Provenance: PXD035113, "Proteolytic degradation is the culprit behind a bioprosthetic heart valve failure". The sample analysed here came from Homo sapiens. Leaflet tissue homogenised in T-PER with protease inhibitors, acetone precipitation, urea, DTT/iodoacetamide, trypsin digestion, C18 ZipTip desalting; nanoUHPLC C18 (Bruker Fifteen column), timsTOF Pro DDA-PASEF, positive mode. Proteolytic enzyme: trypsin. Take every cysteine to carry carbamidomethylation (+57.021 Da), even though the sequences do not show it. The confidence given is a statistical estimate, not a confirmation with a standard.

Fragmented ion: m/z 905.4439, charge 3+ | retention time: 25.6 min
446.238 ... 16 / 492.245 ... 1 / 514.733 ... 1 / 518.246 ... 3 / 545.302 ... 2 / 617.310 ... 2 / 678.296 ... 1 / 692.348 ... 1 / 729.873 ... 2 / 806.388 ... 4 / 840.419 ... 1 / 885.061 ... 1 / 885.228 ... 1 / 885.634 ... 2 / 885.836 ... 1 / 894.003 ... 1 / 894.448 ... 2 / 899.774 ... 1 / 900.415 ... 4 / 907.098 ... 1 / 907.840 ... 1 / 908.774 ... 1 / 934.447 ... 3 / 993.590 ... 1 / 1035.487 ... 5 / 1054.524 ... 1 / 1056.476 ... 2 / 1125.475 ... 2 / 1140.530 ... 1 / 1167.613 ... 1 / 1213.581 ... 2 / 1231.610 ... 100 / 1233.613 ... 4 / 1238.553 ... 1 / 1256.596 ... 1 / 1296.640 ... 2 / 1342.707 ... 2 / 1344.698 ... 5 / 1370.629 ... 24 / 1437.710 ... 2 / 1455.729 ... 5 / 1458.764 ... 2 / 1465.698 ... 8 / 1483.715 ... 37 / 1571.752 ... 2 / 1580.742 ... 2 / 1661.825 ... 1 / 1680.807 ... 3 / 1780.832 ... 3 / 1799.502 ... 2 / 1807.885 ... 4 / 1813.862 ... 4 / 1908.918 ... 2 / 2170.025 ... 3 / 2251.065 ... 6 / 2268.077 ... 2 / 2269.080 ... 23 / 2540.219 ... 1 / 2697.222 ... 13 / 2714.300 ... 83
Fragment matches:
446.238	y4
545.302	y5 +V
692.348	y6 +M[+15.9949]
806.388	y7 +N
934.447	y8 +Q
1035.487	y9 +T
518.246	y9^2
1231.610	y11 +PV
1344.698	y12 +I
1458.764	y13 +N
729.873	y13^2
1054.524	y19^2
492.245	b4
678.296	b6 +DA
1056.476	b9 +SYQ
1256.596	b11 +SI
1370.629	b12 +N
1483.715	b13 +I
1580.742	b14 +P
840.419	b15^2 +V
1908.918	b17 +TQ
2170.025	b19 +NM[+15.9949]
2269.080	b20 +V
2540.219	b23 +PSS
1167.613	y11-CH4SO
1213.581	y11-H2O
1125.475	b10-H2O
1238.553	b11-H2O
1465.698	b13-H2O
1661.825	b15-H2O
2251.065	b20-H2O
899.774	p-NH3^3
2714.300	p
Best match: EKFSDASYQSINIPVTQNM[+15.9949]VPSSR
Probability: 0.99
Formula: C116H184N32O41S; Matched intensity: 83%; Cleavages seen: 15 of 23; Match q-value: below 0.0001; Protein's organism: Homo sapiens; Precursor neutral mass: 2713.310 Da; Stretches of unproven order: E1-S4, S7-Q9, S10-I11, P21-S23